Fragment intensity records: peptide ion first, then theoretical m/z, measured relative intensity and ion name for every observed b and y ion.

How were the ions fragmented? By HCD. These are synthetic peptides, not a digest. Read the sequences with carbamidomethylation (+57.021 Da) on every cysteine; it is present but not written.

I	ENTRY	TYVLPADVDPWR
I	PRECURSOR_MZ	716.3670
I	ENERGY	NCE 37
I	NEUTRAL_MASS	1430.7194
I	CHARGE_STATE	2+
# M/Z;I(rel);annotation
175.119;12;y(1)
265.118;93;b(2)
361.198;1;y(2)
364.187;21;b(3)
458.251;100;y(3)
477.271;1;b(4)
478.235;5;y(8) 2+
573.278;3;y(4)
672.346;12;y(5)
787.373;6;y(6)
858.410;7;y(7)
955.463;46;y(8)
1068.547;8;y(9)
1167.616;5;y(10)

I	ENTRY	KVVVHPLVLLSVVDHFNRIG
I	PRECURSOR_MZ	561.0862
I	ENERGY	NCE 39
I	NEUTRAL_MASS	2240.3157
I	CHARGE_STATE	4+
# M/Z;I(rel);annotation
189.123;8;y(2)
228.171;6;b(2)
282.187;22;b(5) 2+
327.239;7;b(3)
330.713;12;b(6) 2+
345.224;12;y(3)
372.201;50;y(6) 2+
387.255;24;b(7) 2+
426.307;13;b(4)
429.714;22;y(7) 2+
436.789;23;b(8) 2+
459.267;36;y(4)
479.249;27;y(8) 2+
493.331;14;b(9) 2+
528.783;15;y(9) 2+
549.874;4;b(10) 2+
560.326;10;y(15) 3+
563.366;63;b(5)
572.299;36;y(10) 2+
593.390;3;b(11) 2+
606.012;6;y(16) 3+
606.336;83;y(5)
628.841;37;y(11) 2+
672.058;3;y(18) 3+
685.383;29;y(12) 2+
705.081;3;y(19) 3+
734.917;24;y(13) 2+
743.395;100;y(6)
773.503;4;b(7)
791.459;9;y(14) 2+
839.986;21;y(15) 2+
858.422;74;y(7)
872.572;6;b(8)
957.490;52;y(8)
985.656;4;b(9)
1056.558;18;y(9)
1143.591;46;y(10)
1256.675;19;y(11)
1369.759;8;y(12)

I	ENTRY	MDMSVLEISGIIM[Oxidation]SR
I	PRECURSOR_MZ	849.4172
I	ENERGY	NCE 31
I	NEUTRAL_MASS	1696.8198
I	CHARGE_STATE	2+
# M/Z;I(rel);annotation
175.119;12;y(1)
247.075;46;b(2)
262.151;11;y(2)
378.115;19;b(3)
409.186;15;y(3)
465.147;18;b(4)
522.270;27;y(4)
564.216;8;b(5)
635.354;5;y(5)
677.300;5;b(6)
692.376;68;y(6)
779.408;100;y(7)
806.342;10;b(7)
892.492;70;y(8)
1021.535;76;y(9)
1134.619;88;y(10)
1233.687;15;y(11)
1320.719;12;y(12)

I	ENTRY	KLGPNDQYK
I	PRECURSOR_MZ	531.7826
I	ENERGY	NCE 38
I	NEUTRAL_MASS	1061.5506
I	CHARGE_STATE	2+
# M/Z;I(rel);annotation
147.113;60;y(1)
242.186;12;b(2)
310.176;34;y(2)
438.235;18;y(3)
553.262;16;y(4)
753.389;16;b(7)
764.357;23;y(6)
821.379;100;y(7)
934.463;34;y(8)